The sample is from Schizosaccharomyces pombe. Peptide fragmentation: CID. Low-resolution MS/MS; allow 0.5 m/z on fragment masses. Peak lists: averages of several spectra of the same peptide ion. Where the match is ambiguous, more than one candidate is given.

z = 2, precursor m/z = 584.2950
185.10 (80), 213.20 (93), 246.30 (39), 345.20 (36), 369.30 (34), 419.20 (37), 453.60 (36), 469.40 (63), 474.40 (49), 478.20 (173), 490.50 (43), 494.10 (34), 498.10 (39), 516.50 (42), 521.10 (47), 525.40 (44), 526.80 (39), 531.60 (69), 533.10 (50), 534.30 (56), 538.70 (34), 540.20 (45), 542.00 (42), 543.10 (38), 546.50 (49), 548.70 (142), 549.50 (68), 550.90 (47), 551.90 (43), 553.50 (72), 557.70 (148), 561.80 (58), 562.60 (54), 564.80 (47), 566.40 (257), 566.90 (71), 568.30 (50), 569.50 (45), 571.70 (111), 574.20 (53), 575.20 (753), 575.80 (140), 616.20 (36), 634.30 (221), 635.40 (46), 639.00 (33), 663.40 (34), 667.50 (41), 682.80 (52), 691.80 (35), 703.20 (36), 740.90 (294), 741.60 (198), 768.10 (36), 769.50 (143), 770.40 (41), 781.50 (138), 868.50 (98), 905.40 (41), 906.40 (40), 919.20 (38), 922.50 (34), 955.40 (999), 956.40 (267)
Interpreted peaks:
ion	m/z
y8	955.40
parent-H2O^2	575.20
y8 iso1	956.40
y5	634.30
y8^2	478.20
y6	781.50
y7	868.50
b2	213.20
a2	185.10
b5	534.30
y4	474.40
y5 iso1	635.40
y2	246.30
y3	345.20
b4-H2O	369.30
b8	922.50
Candidates, best first:
1. LVSSFC[+57.0215]EVAR, very strong
Modifications: carbamidomethylation on C6; Molecular formula: C50H82N14O16S; Monoisotopic mass: 1166.5754 Da; Organism: Schizosaccharomyces pombe